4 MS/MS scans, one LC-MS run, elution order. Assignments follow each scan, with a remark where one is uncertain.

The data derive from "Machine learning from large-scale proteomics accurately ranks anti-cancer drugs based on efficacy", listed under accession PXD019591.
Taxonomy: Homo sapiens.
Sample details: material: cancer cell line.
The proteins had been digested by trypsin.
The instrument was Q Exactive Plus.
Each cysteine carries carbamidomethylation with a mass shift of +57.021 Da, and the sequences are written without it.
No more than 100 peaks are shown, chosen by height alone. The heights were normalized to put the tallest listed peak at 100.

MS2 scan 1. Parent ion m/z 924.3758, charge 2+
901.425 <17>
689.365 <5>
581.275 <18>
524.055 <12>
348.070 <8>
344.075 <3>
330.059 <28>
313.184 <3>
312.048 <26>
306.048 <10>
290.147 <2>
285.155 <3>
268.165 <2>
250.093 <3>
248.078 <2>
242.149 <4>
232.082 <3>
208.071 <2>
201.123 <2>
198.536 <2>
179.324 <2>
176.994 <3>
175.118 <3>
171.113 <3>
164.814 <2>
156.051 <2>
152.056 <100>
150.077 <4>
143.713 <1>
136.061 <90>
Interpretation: VAAAAGSGPS[Phospho]PPGS[Phospho]PGHDR
Conf.: favoured
Runners-up: VAAAAGS[Phospho]GPSPPGS[Phospho]PGHDR [outside chance]
Localization is not certain.
Matched peaks (first sequence):
y5	581.28
y9-H3PO4	901.43
b3	242.15
y1	175.12
b2	171.11
b4	313.18
y2	290.15

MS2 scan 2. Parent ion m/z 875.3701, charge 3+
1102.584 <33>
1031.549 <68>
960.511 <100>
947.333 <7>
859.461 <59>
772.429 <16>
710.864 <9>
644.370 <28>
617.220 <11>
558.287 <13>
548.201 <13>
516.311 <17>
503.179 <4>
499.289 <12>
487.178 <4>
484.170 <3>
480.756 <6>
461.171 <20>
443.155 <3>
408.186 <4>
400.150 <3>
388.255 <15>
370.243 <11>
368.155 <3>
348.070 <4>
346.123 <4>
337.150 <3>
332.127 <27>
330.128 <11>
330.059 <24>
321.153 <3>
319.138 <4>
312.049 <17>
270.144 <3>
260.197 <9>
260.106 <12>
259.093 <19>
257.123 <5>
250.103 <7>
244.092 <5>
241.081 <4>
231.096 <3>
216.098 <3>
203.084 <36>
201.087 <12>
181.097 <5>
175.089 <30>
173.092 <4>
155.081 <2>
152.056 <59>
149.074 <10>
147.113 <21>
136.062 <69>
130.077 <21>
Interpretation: MAEESSSSSSSSS[Phospho]PTAATSQQQQLK
Conf.: uncertain
Runners-up: MAEESSSSSSSS[Phospho]SPTAATSQQQQLK [outside chance]; MAEESSSS[Phospho]SSSSSPTAATSQQQQLK [outside chance]; MAEESSSSSSS[Phospho]SSPTAATSQQQQLK [outside chance]
Localization is not certain.
Matched peaks (first sequence):
y8	960.51
y9	1031.55
y7	859.46
b2	203.08
y10	1102.58
a2	175.09
y5	644.37
b3	332.13
y1	147.11
b4	461.17
EE internal	259.09
y4	516.31
y6	772.43
y3	388.26
b5	548.20
y4-NH3	499.29
AE internal	201.09
AEE internal	330.13
y3-H2O	370.24
b6-H2O	617.22
y2	260.20
y8++	480.76
QQ internal	257.12
TA internal	173.09
EE-H2O internal	241.08
EES internal	346.12
PTA internal	270.14
b4-H2O	443.16
SQ internal	216.10
EE-CO internal	231.10
TA-H2O internal	155.08

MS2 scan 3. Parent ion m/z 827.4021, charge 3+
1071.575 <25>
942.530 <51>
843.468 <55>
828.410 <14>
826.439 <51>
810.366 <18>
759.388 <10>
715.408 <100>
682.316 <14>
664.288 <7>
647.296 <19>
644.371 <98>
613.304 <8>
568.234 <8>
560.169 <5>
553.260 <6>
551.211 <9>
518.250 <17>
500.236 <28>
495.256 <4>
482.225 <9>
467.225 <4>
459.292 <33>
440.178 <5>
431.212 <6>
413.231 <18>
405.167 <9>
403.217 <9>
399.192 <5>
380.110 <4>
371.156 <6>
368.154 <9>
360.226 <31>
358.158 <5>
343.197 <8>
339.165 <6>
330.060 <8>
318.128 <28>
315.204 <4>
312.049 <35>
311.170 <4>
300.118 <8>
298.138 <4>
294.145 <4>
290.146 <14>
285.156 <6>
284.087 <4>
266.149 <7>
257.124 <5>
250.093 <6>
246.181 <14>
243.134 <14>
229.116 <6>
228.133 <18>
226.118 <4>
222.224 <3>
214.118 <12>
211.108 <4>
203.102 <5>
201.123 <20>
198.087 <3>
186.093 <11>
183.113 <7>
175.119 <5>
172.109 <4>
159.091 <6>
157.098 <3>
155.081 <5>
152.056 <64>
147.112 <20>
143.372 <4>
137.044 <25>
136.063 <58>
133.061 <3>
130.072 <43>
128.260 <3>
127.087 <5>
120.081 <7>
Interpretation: TTDLSIQS[Phospho]PSADLEVQAGQVNVK
Conf.: favoured
Runners-up: TTDLSIQSPS[Phospho]ADLEVQAGQVNVK [outside chance]
Localization is not certain.
Matched peaks (first sequence):
y7	715.41
y6	644.37
y8	843.47
y9	942.53
y4	459.29
y3	360.23
b3	318.13
b5-H2O	500.24
y10	1071.58
y1	147.11
LS internal	201.12
VQ internal	228.13
b5	518.25
y2	246.18
LE internal	243.13
VN internal	214.12
b7	759.39
a4	403.22
b3-H2O	300.12
y3-NH3	343.20
LS-H2O internal	183.11
PSAD internal	371.16
b4	431.21
GQV internal	285.16
DL internal	229.12
DLE internal	358.16
QAG internal	257.12
b2	203.10

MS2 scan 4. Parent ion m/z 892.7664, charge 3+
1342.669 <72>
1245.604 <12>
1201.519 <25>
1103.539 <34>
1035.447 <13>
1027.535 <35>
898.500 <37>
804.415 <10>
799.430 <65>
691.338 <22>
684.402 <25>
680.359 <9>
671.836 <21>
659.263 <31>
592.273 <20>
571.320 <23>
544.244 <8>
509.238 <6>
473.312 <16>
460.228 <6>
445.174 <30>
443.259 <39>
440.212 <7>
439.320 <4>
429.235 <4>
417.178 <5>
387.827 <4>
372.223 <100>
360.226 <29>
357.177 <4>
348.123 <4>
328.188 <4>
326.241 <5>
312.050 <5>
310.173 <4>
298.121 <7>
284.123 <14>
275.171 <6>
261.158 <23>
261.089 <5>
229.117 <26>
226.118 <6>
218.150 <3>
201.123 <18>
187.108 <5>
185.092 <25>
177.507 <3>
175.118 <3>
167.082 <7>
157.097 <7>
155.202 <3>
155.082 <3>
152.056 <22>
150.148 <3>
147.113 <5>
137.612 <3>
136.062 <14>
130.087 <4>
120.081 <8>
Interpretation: VEVTS[Phospho]PNLDVSLPSMEVDIQAPGAK
Conf.: probable
Matched peaks:
y4	372.22
y13	1342.67
y8	799.43
y5	443.26
y9	898.50
y10	1027.54
PSME internal	445.17
b2	229.12
PS internal	185.09
y7	684.40
y6	571.32
y13++	671.84
a2	201.12
b9	1035.45
y12	1245.60
PSMEV internal	544.24
PS-CO internal	157.10
PNLD internal	440.21
PS-H2O internal	167.08
y3	275.17
APG internal	226.12
ME internal	261.09
y1	147.11
VS internal	187.11
b4	429.24
DIQ internal	357.18
y1-NH3	130.09
b3	328.19
b3-H2O	310.17
SME internal	348.12
y2	218.15
PG internal	155.08